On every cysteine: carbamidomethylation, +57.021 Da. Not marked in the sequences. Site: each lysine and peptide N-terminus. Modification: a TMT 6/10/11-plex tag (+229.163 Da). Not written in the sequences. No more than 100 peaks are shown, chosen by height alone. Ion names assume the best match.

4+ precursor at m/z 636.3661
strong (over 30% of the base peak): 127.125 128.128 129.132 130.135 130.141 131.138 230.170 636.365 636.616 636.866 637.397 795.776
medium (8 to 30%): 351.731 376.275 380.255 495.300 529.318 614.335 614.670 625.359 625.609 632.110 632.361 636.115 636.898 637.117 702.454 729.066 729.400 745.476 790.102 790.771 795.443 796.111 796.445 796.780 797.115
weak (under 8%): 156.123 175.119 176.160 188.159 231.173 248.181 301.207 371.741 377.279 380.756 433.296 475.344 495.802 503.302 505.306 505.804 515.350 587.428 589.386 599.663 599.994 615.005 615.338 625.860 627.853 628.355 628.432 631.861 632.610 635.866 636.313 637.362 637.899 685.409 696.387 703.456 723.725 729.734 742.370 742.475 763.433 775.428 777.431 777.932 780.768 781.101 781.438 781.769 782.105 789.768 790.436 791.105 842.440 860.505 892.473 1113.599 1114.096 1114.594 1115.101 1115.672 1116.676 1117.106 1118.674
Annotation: -
Top hit: not identified
Neutral mass: 2541.435 Da

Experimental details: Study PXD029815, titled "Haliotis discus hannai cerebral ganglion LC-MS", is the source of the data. The sample was sourced from Haliotis discus hannai. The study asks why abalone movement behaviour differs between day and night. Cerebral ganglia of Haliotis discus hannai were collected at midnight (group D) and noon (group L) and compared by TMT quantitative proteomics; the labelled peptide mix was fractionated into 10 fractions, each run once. Sample conditions: run type: fraction series; material: cerebral ganglion; time of day: 00:00 (group D) and 12:00 (group L) mixed in TMT set. Digestion of the proteins employed trypsin. Fragment spectra were generated by HCD and measured on LTQ FT.